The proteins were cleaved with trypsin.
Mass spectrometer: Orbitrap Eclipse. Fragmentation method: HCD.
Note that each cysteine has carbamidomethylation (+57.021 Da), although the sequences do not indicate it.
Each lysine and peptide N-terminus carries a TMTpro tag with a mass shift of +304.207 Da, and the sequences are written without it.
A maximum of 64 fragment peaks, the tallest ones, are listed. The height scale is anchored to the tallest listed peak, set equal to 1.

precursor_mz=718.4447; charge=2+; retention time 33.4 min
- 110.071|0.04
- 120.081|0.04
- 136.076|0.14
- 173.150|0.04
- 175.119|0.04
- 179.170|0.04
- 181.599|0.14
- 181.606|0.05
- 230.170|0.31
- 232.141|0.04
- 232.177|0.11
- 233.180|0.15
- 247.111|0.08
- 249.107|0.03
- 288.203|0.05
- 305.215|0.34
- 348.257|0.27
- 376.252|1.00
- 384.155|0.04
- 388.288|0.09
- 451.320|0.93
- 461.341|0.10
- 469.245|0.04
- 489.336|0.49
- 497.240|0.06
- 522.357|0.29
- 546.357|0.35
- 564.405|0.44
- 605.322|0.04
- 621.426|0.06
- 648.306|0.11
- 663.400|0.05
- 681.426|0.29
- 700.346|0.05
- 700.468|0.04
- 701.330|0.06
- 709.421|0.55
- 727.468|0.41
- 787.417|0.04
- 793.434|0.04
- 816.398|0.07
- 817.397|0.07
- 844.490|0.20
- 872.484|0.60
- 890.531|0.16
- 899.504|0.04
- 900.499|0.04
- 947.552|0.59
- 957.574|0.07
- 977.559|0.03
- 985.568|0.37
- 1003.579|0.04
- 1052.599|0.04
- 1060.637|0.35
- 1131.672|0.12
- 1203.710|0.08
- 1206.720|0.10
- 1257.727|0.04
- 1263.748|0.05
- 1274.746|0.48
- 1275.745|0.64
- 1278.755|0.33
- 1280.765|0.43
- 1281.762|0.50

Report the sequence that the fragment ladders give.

The uncharged mass of the precursor at m/z 718.4447 (2+) is 1434.875 Da.

From a start of water plus a proton (19.018), the y ions read from the C-terminal end:
y1 451.320: +432.302 = K(+304.21)
y2 564.405: +113.085 = L/I
y3 727.468: +163.063 = Y
y4 890.531: +163.063 = Y
y5 947.552: +57.021 = G
y6 1060.637: +113.085 = L/I
Subtracting the last y ion from MH+: 375.25 = A with the terminal +304.21

b series, N-terminal end first, starting from the mass of a proton (1.007):
b1 376.252: +375.245 = A with the terminal +304.21
b2 489.336: +113.084 = L/I
b3 546.357: +57.021 = G
b4 709.421: +163.064 = Y
b5 872.484: +163.063 = Y
b6 985.568: +113.084 = L/I
Delta mass, final b ion to full peptide (MH+ minus water): 432.30 = K(+304.21)

Matched peptide: AIGYYLK. Calculated mass: 1434.873 Da. Telling L from I takes more than these masses.

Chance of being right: 99%
Assignments: [(136.076, "Y immonium"), (305.215, "tag ion"), (348.257, "a1"), (376.252, "b1"), (384.155, "internal-GYY"), (451.320, "y1"), (461.341, "a2"), (489.336, "b2"), (497.240, "internal-IGYY"), (546.357, "b3"), (564.405, "y2"), (681.426, "a4"), (709.421, "b4"), (727.468, "y3"), (844.490, "a5"), (872.484, "b5"), (890.531, "y4"), (947.552, "y5"), (957.574, "a6"), (985.568, "b6"), (1060.637, "y6")]